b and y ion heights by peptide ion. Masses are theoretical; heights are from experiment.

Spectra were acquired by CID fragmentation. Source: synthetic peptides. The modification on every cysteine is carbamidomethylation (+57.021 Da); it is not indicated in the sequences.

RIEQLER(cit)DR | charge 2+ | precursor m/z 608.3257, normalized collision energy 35
[
> [175.119,30%] "y(1)"
> [270.192,6%] "b(2)"
> [290.146,86%] "y(2)"
> [399.235,49%] "b(3)"
> [447.231,34%] "y(3)"
> [527.294,9%] "b(4)"
> [576.274,4%] "y(4)"
> [640.378,16%] "b(5)"
> [689.358,3%] "y(5)"
> [769.420,91%] "b(6)"
> [817.416,25%] "y(6)"
> [926.505,7%] "b(7)"
> [946.459,3%] "y(7)"
> [1041.532,100%] "b(8)"
> [1059.543,17%] "y(8)"
]

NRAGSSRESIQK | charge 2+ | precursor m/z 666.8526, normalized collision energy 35
[
> [275.171,22%] "y(2)"
> [287.141,6%] "b(6)²⁺"
> [342.188,4%] "b(3)"
> [365.191,4%] "b(7)²⁺"
> [380.719,2%] "y(6)²⁺"
> [388.255,5%] "y(3)"
> [399.210,6%] "b(4)"
> [424.235,8%] "y(7)²⁺"
> [429.712,13%] "b(8)²⁺"
> [467.751,3%] "y(8)²⁺"
> [475.287,46%] "y(4)"
> [486.242,14%] "b(5)"
> [529.771,11%] "b(10)²⁺"
> [573.274,19%] "b(6)"
> [593.800,37%] "b(11)²⁺"
> [604.330,33%] "y(5)"
> [609.831,40%] "y(11)²⁺"
> [760.431,9%] "y(6)"
> [847.463,9%] "y(7)"
> [858.418,50%] "b(8)"
> [934.495,7%] "y(8)"
> [945.450,20%] "b(9)"
> [1058.534,100%] "b(10)"
> [1062.554,4%] "y(10)"
> [1186.592,48%] "b(11)"
]

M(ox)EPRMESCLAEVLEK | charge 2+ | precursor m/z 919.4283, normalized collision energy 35
[
> [276.155,1%] "y(2)"
> [374.138,3%] "b(3)"
> [389.239,10%] "y(3)"
> [439.181,9%] "b(7)²⁺"
> [481.255,2%] "y(8)²⁺"
> [488.308,26%] "y(4)"
> [524.771,2%] "y(9)²⁺"
> [530.239,13%] "b(4)"
> [575.738,11%] "b(9)²⁺"
> [589.292,2%] "y(10)²⁺"
> [611.257,21%] "b(10)²⁺"
> [617.350,15%] "y(5)"
> [675.778,59%] "b(11)²⁺"
> [688.388,5%] "y(6)"
> [725.312,29%] "b(12)²⁺"
> [732.863,7%] "y(12)²⁺"
> [781.854,100%] "b(13)²⁺"
> [790.322,5%] "b(6)"
> [801.472,10%] "y(7)"
> [845.911,8%] "y(14)²⁺"
> [846.375,3%] "b(14)²⁺"
> [877.354,23%] "b(7)"
> [961.502,4%] "y(8)"
> [1037.385,5%] "b(8)"
> [1048.534,8%] "y(9)"
> [1150.469,9%] "b(9)"
> [1177.577,5%] "y(10)"
> [1221.506,15%] "b(10)"
> [1308.617,3%] "y(11)"
> [1350.549,34%] "b(11)"
> [1449.617,19%] "b(12)"
> [1562.701,31%] "b(13)"
> [1690.814,9%] "y(14)"
> [1691.744,14%] "b(14)"
]

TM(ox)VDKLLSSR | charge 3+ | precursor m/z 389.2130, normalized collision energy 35
[
> [175.119,8%] "y(1)"
> [231.637,11%] "y(4)²⁺"
> [249.090,15%] "b(2)"
> [262.151,5%] "y(2)"
> [288.179,7%] "y(5)²⁺"
> [296.144,2%] "b(5)²⁺"
> [348.159,6%] "b(3)"
> [349.183,63%] "y(3)"
> [352.227,18%] "y(6)²⁺"
> [409.228,21%] "b(7)²⁺"
> [452.744,3%] "b(8)²⁺"
> [459.274,100%] "y(8)²⁺"
> [462.267,21%] "y(4)"
> [463.186,11%] "b(4)"
> [532.792,18%] "y(9)²⁺"
> [575.351,5%] "y(5)"
> [591.281,9%] "b(5)"
> [704.365,12%] "b(6)"
]

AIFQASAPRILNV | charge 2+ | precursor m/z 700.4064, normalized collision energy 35
[
> [232.129,4%] "y(2)"
> [332.197,3%] "b(3)"
> [345.213,6%] "y(3)"
> [435.264,2%] "y(8)²⁺"
> [458.297,4%] "y(4)"
> [460.255,4%] "b(4)"
> [470.782,4%] "y(9)²⁺"
> [471.761,2%] "b(9)²⁺"
> [528.303,5%] "b(10)²⁺"
> [531.293,14%] "b(5)"
> [534.812,3%] "y(10)²⁺"
> [584.846,14%] "b(11)²⁺"
> [608.346,30%] "y(11)²⁺"
> [614.398,5%] "y(5)"
> [618.325,18%] "b(6)"
> [641.867,24%] "b(12)²⁺"
> [664.888,6%] "y(12)²⁺"
> [689.362,36%] "b(7)"
> [711.451,100%] "y(6)"
> [782.488,20%] "y(7)"
> [869.520,35%] "y(8)"
> [940.557,12%] "y(9)"
> [942.516,6%] "b(9)"
> [1055.600,9%] "b(10)"
> [1068.616,8%] "y(10)"
> [1168.684,24%] "b(11)"
> [1215.684,3%] "y(11)"
> [1328.769,3%] "y(12)"
]

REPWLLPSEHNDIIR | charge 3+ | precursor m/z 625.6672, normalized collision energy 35
[
> [286.151,4%] "b(2)"
> [288.203,2%] "y(2)"
> [341.687,2%] "b(5)²⁺"
> [384.212,11%] "y(6)²⁺"
> [398.229,5%] "b(6)²⁺"
> [401.287,10%] "y(3)"
> [448.733,2%] "y(7)²⁺"
> [490.272,2%] "b(8)²⁺"
> [492.249,3%] "y(8)²⁺"
> [516.314,6%] "y(4)"
> [540.775,100%] "y(9)²⁺"
> [554.793,3%] "b(9)²⁺"
> [569.283,13%] "b(4)"
> [597.317,24%] "y(10)²⁺"
> [630.357,4%] "y(5)"
> [680.344,8%] "b(11)²⁺"
> [682.367,48%] "b(5)"
> [737.857,11%] "b(12)²⁺"
> [746.899,1%] "y(12)²⁺"
> [767.416,24%] "y(6)"
> [794.399,7%] "b(13)²⁺"
> [795.451,77%] "b(6)"
> [850.941,9%] "b(14)²⁺"
> [859.947,2%] "y(14)²⁺"
> [896.458,5%] "y(7)"
> [979.536,3%] "b(8)"
> [983.490,8%] "y(8)"
> [1080.543,36%] "y(9)"
> [1108.579,6%] "b(9)"
> [1193.627,2%] "y(10)"
]

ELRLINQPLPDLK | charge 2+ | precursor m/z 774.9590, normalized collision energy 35
[
> [243.134,2%] "b(2)"
> [260.197,32%] "y(2)"
> [375.224,2%] "y(3)"
> [399.235,4%] "b(3)"
> [472.277,49%] "y(4)"
> [482.782,3%] "b(8)²⁺"
> [512.319,2%] "b(4)"
> [539.324,2%] "b(9)²⁺"
> [585.361,2%] "y(5)"
> [625.403,8%] "b(5)"
> [645.364,2%] "b(11)²⁺"
> [653.896,3%] "y(11)²⁺"
> [682.413,24%] "y(6)"
> [701.906,5%] "b(12)²⁺"
> [710.438,69%] "y(12)²⁺"
> [739.446,11%] "b(6)"
> [867.505,34%] "b(7)"
> [924.515,7%] "y(8)"
> [964.557,3%] "b(8)"
> [1037.599,3%] "y(9)"
> [1077.641,100%] "b(9)"
> [1150.683,6%] "y(10)"
> [1289.721,83%] "b(11)"
> [1402.805,13%] "b(12)"
]